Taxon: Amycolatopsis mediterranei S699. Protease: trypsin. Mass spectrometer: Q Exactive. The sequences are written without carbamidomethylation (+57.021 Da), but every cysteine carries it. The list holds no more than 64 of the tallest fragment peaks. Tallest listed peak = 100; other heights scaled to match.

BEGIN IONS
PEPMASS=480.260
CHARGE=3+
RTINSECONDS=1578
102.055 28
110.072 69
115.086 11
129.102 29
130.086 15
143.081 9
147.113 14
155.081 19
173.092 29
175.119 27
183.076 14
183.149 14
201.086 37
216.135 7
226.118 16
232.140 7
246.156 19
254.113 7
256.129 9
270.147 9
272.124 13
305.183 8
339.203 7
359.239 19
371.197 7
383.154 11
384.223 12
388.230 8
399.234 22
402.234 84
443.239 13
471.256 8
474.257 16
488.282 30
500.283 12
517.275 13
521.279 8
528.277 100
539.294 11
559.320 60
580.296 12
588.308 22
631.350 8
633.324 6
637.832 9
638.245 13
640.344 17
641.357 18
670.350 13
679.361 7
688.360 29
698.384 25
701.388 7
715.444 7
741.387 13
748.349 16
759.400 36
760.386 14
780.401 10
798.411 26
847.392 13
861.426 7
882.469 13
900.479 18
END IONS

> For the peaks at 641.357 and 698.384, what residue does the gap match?
Spacing 57.027 -> glycine (G), residue mass 57.021.

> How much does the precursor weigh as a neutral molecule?
1437.758 Da, the result of (m/z minus 1.00728) times 3.

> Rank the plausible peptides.
RLEELGTTHPGTK
Estimated confidence: 99%

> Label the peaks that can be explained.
[(102.055, "E immonium"), (110.072, "H immonium"), (129.102, "y1-H2O"), (130.086, "y1-NH3"), (147.113, "y1"), (155.081, "int(PG)"), (256.129, "b4-NH3²⁺"), (270.147, "y5²⁺"), (305.183, "y3"), (371.197, "y7²⁺"), (384.223, "y4-H2O"), (399.234, "b3"), (402.234, "y4"), (474.257, "precursor-H2O³⁺"), (500.283, "a4"), (521.279, "y5-H2O"), (528.277, "b4"), (539.294, "y5"), (633.324, "y12-NH3²⁺"), (637.832, "b12-H2O²⁺"), (640.344, "y6"), (641.357, "b5"), (698.384, "b6"), (741.387, "y7"), (780.401, "y8-H2O"), (798.411, "y8"), (882.469, "b8-H2O"), (900.479, "b8")]
Probable second peptide in the scan: EAAEAELAR, charge 2, m/z 480.25; its peaks: y1 175.119, b2 201.086, y2 246.156, b3 272.124, y3 359.239, y4 488.282, y5 559.320, y6 688.360, y7 759.400